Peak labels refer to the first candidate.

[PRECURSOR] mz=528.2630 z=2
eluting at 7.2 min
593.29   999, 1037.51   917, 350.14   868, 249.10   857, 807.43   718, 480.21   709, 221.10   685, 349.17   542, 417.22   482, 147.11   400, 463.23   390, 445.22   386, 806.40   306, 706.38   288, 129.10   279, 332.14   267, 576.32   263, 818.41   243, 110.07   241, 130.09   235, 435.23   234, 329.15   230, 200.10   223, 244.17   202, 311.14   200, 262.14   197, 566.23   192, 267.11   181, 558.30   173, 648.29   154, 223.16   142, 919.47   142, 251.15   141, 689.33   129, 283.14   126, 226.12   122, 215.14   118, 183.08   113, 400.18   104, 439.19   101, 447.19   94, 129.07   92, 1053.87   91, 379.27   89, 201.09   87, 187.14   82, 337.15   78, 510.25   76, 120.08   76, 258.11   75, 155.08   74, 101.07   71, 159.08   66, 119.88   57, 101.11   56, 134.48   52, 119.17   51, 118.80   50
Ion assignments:
- 147.11: y1
- 262.14: y2
- 349.17: y3
- 480.21: y4
- 593.29: y5
- 706.38: y6
- 807.43: y7
- 249.10: b2
- 350.14: b3
- 463.23: b4
- 576.32: b5
- 129.10: y1-18
- 130.09: y1-17
- 332.14: b3-18
- 445.22: b4-18
- 558.30: b5-18
- 221.10: a2
- 435.23: a4
- 187.14: int. TI-28
- 215.14: int. TI
- 101.07: imm Q
- 101.11: imm K
- 110.07: imm H
Best hit: [-17.0265]-QHTILMSDK, probability 0.99
Mods: cyclisation to pyroglutamate on the N-terminus | Formula: C45H74N12O15S | Theoretical neutral mass: 1054.5117 Da | Order not fixed by the main ion series: Q1-H2

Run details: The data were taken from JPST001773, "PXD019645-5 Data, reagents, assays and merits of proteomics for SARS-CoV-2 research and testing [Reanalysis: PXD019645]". For digestion, trypsin was used. MS instrument: Orbitrap Fusion Lumos.